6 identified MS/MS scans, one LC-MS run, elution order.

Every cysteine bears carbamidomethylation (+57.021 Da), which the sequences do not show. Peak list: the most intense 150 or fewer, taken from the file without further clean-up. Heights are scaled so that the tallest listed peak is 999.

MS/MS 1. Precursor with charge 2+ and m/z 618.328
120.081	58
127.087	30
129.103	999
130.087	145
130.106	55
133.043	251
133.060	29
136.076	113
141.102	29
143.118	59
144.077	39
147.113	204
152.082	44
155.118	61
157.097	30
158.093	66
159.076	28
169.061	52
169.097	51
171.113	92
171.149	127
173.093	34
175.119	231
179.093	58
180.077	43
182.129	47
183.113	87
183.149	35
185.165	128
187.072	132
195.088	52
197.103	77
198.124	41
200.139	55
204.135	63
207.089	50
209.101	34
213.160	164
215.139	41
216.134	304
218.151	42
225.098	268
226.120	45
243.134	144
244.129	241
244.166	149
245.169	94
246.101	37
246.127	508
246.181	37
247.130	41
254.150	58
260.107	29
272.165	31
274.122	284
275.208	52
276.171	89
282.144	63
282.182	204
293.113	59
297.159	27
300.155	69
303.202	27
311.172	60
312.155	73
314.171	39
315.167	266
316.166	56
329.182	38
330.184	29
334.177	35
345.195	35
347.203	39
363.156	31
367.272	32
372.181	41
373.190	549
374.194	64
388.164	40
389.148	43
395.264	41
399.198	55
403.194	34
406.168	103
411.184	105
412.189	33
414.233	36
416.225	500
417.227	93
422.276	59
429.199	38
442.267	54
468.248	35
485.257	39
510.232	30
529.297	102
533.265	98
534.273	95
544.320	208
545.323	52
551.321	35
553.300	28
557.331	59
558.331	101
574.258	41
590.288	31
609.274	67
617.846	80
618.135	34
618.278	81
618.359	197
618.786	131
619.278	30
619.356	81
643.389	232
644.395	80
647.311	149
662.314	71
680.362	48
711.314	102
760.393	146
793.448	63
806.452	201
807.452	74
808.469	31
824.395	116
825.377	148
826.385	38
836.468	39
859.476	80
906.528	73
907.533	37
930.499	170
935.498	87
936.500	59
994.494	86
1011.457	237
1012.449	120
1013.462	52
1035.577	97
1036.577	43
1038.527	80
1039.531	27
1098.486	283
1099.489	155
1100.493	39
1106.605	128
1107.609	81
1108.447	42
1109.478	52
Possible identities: {"EGLEYVKPGSR picked at isotope +1": "99%"}
Explained peaks:
m/z 416.23: y4
m/z 643.39: y6
m/z 175.12: y1
m/z 544.32: y5
m/z 806.45: y7
m/z 187.07: b2
m/z 136.08: imm(Y)
m/z 411.18: b4-18
m/z 417.23: y4 iso1
m/z 935.50: y8
m/z 644.40: y6 iso1
m/z 807.45: y7 iso1
m/z 300.16: b3
m/z 158.09: y1-17
m/z 282.14: b3-18
m/z 936.50: y8 iso1
m/z 399.20: y4-17
m/z 169.06: b2-18
m/z 545.32: y5 iso1
m/z 429.20: b4
m/z 468.25: y8^2+
m/z 412.19: b4-18 iso1
m/z 159.08: a2
m/z 553.30: y10^2+

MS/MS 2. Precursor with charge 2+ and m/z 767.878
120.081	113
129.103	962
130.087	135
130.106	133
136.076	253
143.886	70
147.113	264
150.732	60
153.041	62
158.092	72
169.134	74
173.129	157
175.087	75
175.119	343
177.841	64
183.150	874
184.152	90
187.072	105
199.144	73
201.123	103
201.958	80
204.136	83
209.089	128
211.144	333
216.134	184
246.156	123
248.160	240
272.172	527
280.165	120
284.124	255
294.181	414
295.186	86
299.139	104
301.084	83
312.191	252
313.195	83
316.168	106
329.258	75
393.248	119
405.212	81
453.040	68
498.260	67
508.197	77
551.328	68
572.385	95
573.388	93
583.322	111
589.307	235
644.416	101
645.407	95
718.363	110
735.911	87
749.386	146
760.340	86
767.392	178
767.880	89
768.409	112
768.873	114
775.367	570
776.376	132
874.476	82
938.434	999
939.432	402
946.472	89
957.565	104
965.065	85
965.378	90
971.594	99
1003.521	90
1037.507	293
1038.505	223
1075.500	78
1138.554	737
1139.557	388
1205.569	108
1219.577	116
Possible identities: {"GEPLTVYGQ(+0.98)GQQTR": "85%", "GEPLTVYGQGQQ(+0.98)TR": "10%"}
The fragments leave the site open.
Explained peaks (top candidate):
m/z 938.43: y8
m/z 1138.55: y10
m/z 775.37: y7
m/z 294.18: internal PLT-18
m/z 939.43: y8 iso1
m/z 1139.56: y10 iso1
m/z 175.12: y1
m/z 1037.51: y9
m/z 284.12: b3
m/z 136.08: imm(Y)
m/z 312.19: internal PLT
m/z 589.31: y5
m/z 1038.51: y9 iso1
m/z 776.38: y7 iso1
m/z 718.36: y6
m/z 187.07: b2
m/z 946.47: b9
m/z 767.88: precursor^2+
m/z 295.19: internal PLT-18 iso1
m/z 313.20: internal PLT iso1
m/z 158.09: y1-17
m/z 498.26: b5

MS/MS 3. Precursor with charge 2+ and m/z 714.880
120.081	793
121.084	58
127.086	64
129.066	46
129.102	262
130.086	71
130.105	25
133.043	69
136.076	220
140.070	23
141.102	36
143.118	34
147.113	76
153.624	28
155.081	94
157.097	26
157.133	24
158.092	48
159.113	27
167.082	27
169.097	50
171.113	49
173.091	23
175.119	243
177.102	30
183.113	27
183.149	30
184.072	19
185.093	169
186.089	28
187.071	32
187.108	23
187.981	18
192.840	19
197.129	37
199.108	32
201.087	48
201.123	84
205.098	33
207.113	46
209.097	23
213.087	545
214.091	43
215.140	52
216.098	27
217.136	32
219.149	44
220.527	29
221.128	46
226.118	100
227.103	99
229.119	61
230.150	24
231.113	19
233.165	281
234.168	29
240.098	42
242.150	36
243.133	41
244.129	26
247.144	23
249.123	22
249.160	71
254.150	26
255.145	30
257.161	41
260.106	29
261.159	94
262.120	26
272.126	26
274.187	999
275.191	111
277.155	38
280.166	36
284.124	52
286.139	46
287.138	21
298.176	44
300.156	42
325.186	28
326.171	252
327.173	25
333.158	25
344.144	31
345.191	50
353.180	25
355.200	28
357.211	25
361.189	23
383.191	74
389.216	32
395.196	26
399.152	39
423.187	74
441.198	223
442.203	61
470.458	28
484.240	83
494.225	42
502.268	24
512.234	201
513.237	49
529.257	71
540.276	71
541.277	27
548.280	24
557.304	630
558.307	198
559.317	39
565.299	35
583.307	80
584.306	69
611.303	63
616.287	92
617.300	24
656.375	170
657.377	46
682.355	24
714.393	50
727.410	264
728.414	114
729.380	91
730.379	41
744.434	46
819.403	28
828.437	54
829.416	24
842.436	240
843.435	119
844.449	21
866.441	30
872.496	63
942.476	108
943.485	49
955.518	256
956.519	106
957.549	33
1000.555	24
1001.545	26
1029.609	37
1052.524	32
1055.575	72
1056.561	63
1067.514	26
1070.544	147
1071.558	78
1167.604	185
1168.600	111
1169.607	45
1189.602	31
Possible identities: {"GPAFLNVLSPCPR picked at isotope +1": "90%"}
Explained peaks:
m/z 120.08: imm(F)
m/z 175.12: y1
m/z 512.23: y4-17
m/z 942.48: y8
m/z 226.12: b3
m/z 155.08: b2
m/z 616.29: y5
m/z 729.38: y6
m/z 1055.58: y9
m/z 529.26: y4
m/z 133.04: imm(C(cam))
m/z 127.09: a2
m/z 121.08: imm(F) iso1
m/z 828.44: y7
m/z 943.49: y8 iso1
m/z 513.24: y4-17 iso1
m/z 158.09: y1-17
m/z 298.18: internal LSP
m/z 730.38: y6 iso1
m/z 280.17: internal LSP-18
m/z 255.15: y2-17
m/z 682.36: b7-17

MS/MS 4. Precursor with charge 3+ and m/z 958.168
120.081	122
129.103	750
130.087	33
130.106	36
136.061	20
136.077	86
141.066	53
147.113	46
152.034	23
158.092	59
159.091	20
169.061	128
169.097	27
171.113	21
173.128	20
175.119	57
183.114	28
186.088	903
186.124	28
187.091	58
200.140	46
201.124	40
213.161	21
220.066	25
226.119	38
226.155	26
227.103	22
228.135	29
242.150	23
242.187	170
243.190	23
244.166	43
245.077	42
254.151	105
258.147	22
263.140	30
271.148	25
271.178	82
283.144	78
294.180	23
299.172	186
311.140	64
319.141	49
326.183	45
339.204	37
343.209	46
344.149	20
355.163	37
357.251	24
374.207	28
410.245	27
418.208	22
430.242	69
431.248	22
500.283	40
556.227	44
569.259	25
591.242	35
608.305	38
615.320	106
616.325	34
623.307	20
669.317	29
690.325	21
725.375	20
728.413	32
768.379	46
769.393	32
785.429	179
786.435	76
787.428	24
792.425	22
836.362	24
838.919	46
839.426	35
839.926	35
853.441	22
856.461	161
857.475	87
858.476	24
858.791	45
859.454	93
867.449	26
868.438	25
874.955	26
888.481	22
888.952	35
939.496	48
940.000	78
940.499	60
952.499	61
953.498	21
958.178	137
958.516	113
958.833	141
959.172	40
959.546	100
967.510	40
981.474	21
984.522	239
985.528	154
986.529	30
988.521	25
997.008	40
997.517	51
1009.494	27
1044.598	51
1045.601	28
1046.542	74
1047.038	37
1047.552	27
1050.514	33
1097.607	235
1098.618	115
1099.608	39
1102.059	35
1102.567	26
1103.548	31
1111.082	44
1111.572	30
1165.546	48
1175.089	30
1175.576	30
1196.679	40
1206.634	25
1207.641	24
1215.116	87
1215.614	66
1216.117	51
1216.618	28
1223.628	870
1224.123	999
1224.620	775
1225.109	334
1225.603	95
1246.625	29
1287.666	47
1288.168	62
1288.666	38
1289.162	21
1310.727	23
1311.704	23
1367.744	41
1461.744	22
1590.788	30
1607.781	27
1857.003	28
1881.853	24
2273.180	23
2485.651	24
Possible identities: {"ANVKPEQIDEVIFGNVIQAGLGQSPAR and a sodium ion in place of a proton (+21.982 Da), position not fixed by the fragments": "90%"}
Explained peaks:
m/z 186.09: b2
m/z 984.52: y10
m/z 1097.61: y11
m/z 299.17: internal LGQ
m/z 785.43: y8
m/z 856.46: y9
m/z 985.53: y10 iso1
m/z 169.06: b2-17
m/z 120.08: imm(F)
m/z 1098.62: y11 iso1
m/z 615.32: y6
m/z 940.00: y18^2+ iso1
m/z 786.44: y8 iso1
m/z 430.24: y4
m/z 952.50: precursor-17^3+
m/z 940.50: y18^2+ iso2
m/z 158.09: a2
m/z 187.09: b2 iso1
m/z 175.12: y1
m/z 997.52: y19^2+ iso1
m/z 319.14: internal FGN
m/z 939.50: y18^2+
m/z 343.21: y3
m/z 838.92: b15^2+
m/z 326.18: y3-17
m/z 1367.74: y14
m/z 1196.68: y12
m/z 997.01: y19^2+
m/z 355.16: internal PEQ
m/z 839.93: b15^2+ iso2
m/z 839.43: b15^2+ iso1
m/z 616.33: y6 iso1
m/z 728.41: y7
m/z 986.53: y10 iso2
m/z 228.14: internal GLG
m/z 1310.73: y13
m/z 242.15: internal AGL
m/z 418.21: internal FGNV
m/z 431.25: y4 iso1
m/z 623.31: b11^2+

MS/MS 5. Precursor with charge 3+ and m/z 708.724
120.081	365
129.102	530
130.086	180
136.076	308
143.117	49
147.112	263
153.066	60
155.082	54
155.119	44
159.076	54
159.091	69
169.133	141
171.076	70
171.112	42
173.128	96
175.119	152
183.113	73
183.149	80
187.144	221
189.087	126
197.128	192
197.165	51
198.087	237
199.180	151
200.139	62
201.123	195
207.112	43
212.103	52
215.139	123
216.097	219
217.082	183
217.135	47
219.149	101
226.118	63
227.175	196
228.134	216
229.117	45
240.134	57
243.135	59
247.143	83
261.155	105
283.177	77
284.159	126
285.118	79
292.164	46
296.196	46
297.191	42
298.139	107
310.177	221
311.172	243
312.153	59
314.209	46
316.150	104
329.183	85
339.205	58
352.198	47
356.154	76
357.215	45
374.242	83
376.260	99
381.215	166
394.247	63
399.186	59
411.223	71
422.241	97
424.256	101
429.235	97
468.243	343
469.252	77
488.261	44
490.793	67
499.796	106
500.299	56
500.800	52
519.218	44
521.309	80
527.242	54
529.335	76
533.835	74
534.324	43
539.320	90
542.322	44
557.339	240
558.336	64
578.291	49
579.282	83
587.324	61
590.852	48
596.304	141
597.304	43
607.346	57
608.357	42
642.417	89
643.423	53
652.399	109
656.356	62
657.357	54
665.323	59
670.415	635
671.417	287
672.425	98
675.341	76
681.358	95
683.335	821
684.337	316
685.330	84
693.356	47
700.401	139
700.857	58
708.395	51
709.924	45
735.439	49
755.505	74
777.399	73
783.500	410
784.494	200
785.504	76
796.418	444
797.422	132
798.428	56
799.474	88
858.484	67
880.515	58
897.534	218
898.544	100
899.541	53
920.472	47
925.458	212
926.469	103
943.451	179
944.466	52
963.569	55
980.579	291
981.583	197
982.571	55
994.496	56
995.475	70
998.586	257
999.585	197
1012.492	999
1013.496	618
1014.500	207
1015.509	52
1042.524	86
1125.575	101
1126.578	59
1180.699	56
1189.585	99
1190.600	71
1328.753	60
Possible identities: {"KLDSIILNTLSEISQSAYK picked at isotope +1": "99%"}
Explained peaks:
m/z 1012.49: y9
m/z 683.34: y6
m/z 670.42: b6
m/z 1013.50: y9 iso1
m/z 129.10: y1-18
m/z 796.42: y7
m/z 783.50: b7
m/z 468.24: y4
m/z 684.34: y6 iso1
m/z 136.08: imm(Y)
m/z 980.58: b9-18
m/z 671.42: b6 iso1
m/z 147.11: y1
m/z 998.59: b9
m/z 311.17: internal LNT-18
m/z 198.09: internal NT-18
m/z 310.18: y2
m/z 187.14: internal TL-28
m/z 216.10: internal NT
m/z 897.53: b8
m/z 228.13: internal LN
m/z 925.46: y8
m/z 1014.50: y9 iso2
m/z 981.58: b9-18 iso1
m/z 999.59: b9 iso1
m/z 227.18: internal II
m/z 201.12: internal SI
m/z 197.13: internal TL-18
m/z 217.08: internal SE
m/z 130.09: y1-17
m/z 381.22: y3
m/z 199.18: internal II-28
m/z 596.30: y5
m/z 797.42: y7 iso1
m/z 189.09: internal SE-28
m/z 215.14: internal TL
m/z 652.40: b6-18
m/z 298.14: internal LDS-18
m/z 499.80: b9^2+
m/z 316.15: internal LDS
m/z 926.47: y8 iso1
m/z 1125.58: y10
m/z 898.54: b8 iso1
m/z 672.43: b6 iso2
m/z 429.24: internal LDSI
m/z 173.13: internal SI-28
m/z 539.32: b5-18
m/z 642.42: a6
m/z 329.18: internal LNT
m/z 579.28: y5-17
m/z 755.51: a7
m/z 183.11: internal SI-18
m/z 995.48: y9-17
m/z 490.79: b9-18^2+
m/z 200.14: internal LN-28
m/z 1126.58: y10 iso1
m/z 243.14: internal EI
m/z 665.32: y6-18
m/z 339.21: b3-18
m/z 880.52: b8-17
m/z 798.43: y7 iso2
m/z 500.30: b9^2+ iso1
m/z 1180.70: b11-18
m/z 159.08: internal SA
m/z 899.54: b8 iso2
m/z 643.42: a6 iso1
m/z 500.80: b9^2+ iso2
m/z 1015.51: y9 iso3
m/z 708.40: precursor^3+
m/z 578.29: y5-18
m/z 590.85: b11-18^2+
m/z 292.16: y2-18
m/z 314.21: internal SII
m/z 296.20: internal SII-18
m/z 229.12: internal LD
m/z 357.22: b3
m/z 597.30: y5 iso1

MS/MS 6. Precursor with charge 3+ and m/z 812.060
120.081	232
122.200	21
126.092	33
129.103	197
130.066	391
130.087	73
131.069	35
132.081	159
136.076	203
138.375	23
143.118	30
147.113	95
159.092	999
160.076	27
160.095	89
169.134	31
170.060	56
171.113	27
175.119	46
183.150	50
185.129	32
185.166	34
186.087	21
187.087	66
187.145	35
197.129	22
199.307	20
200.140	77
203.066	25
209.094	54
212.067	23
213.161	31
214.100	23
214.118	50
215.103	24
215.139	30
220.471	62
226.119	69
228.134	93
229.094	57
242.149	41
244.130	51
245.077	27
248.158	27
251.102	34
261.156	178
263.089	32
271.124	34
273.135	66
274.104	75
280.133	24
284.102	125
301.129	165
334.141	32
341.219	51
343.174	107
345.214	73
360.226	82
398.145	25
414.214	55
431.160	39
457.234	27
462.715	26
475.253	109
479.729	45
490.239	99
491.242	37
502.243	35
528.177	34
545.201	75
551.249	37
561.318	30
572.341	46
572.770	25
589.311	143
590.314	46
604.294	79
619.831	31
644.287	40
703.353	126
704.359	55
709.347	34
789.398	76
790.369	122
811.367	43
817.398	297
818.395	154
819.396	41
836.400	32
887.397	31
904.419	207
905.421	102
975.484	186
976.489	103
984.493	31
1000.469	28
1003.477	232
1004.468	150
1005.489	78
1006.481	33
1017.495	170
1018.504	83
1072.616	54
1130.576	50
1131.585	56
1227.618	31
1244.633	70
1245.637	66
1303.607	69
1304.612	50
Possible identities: {"RADFVNNWWNLINWEDVNK picked at isotope +1": "99%"}
Explained peaks:
m/z 159.09: imm(W)
m/z 817.40: b7
m/z 1003.48: b8
m/z 120.08: imm(F)
m/z 904.42: y7
m/z 129.10: y1-18
m/z 975.48: a8
m/z 261.16: y2
m/z 1017.50: y8
m/z 301.13: internal NW
m/z 818.40: b7 iso1
m/z 589.31: b5
m/z 703.35: b6
m/z 790.37: y6
m/z 475.25: y4
m/z 343.17: b3
m/z 976.49: a8 iso1
m/z 905.42: y7 iso1
m/z 490.24: b4
m/z 147.11: y1
m/z 228.13: internal NL
m/z 160.10: imm(W) iso1
m/z 1018.50: y8 iso1
m/z 360.23: y3
m/z 604.29: y5
m/z 200.14: internal NL-28
m/z 789.40: a7
m/z 545.20: internal NWED
m/z 130.09: y1-17
m/z 1244.63: y10
m/z 1303.61: b10
m/z 273.14: internal NW-28
m/z 1245.64: y10 iso1
m/z 229.09: internal NN
m/z 1131.59: y9 iso1
m/z 414.21: internal WNL
m/z 704.36: b6 iso1
m/z 244.13: y2-17
m/z 341.22: internal NLI
m/z 214.12: internal VN
m/z 1304.61: b10 iso1
m/z 1130.58: y9
m/z 590.31: b5 iso1
m/z 819.40: b7 iso2
m/z 431.16: internal WED
m/z 491.24: b4 iso1
m/z 502.24: b8^2+
m/z 334.14: internal ADF
m/z 887.40: y7-17
m/z 561.32: a5
m/z 1000.47: y8-17
m/z 245.08: internal ED
m/z 215.10: internal DV

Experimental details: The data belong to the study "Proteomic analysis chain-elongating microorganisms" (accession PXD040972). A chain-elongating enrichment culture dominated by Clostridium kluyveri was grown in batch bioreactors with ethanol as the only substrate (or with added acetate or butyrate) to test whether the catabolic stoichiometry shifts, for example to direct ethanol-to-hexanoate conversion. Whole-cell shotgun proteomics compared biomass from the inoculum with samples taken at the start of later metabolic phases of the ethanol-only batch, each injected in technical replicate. The sample: organism: Clostridium kluyveri-dominated enrichment culture; material: cell pellet; medium: mineral medium. Proteins were digested with trypsin. The mass spectrometer used was Q Exactive, with HCD as the fragmentation method.